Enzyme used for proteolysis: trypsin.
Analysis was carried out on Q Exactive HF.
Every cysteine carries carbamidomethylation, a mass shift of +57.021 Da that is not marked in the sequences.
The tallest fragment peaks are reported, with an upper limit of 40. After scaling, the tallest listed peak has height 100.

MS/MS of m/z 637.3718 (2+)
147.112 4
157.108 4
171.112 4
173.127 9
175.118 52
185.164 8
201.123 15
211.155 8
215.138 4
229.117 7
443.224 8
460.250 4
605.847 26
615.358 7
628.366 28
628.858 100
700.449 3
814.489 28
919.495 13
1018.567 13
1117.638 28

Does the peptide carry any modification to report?
No, none.

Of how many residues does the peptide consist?
It contains 11 residues.

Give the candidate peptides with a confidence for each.
RVVFVVNPTSR (near certain)

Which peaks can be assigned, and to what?
y1 175.118; y4 460.250; y8 919.495; y9 1018.567; y10 1117.638; b6 700.449; b7 814.489; y1-H2O 157.108; y4-NH3 443.224; precursor-H2O++ 628.366; precursor-NH3++ 628.858

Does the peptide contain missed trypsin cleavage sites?
1, on the C-terminal side of R1.

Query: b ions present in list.
b6 and b7.

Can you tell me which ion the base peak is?
At m/z 628.858: precursor-NH3++, corresponding to the whole peptide after loss of ammonia.